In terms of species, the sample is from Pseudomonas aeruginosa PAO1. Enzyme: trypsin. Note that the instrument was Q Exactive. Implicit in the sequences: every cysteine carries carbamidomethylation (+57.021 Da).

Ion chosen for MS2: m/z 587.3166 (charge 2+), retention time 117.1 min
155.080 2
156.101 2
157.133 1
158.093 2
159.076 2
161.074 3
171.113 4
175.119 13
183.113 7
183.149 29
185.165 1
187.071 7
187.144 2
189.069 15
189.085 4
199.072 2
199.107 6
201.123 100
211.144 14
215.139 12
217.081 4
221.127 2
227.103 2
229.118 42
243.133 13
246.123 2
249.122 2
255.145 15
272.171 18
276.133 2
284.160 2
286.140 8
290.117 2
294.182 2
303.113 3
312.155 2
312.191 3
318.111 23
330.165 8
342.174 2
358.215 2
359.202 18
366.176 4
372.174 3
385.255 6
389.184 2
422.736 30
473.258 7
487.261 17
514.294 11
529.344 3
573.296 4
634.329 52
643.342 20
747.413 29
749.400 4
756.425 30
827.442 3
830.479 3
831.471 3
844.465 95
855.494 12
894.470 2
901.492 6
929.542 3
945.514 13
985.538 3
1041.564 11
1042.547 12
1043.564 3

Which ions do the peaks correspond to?
y1 at 175.119, y2 at 272.171, y3 at 359.202, y4 at 487.261, y5 at 634.329, y6 at 747.413, y7 at 844.465, y7++ at 422.736, y8 at 945.514, y8++ at 473.258, b2 at 229.118, b3 at 330.165, y1-NH3 at 158.093, y2-NH3 at 255.145, y3-NH3 at 342.174, y7-NH3 at 827.442, y9-NH3 at 1041.564, b3-H2O at 312.155, a2 at 201.123, TP-CO internal at 171.113, PL-CO internal at 183.149, IT-CO internal at 187.144, TP internal at 199.107, PL internal at 211.144, IT internal at 215.139, FQ internal at 276.133, ITP-H2O internal at 294.182, ITP internal at 312.191

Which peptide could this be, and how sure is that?
DITPLFQSPR (99%)
Apparently also in the isolation window: MGEVLEEIPR, charge 2, m/z 586.80; its peaks: b2 at 189.069, b3 at 318.111, y3 at 385.255, y4 at 514.294, y5 at 643.342, y6 at 756.425, y7 at 855.494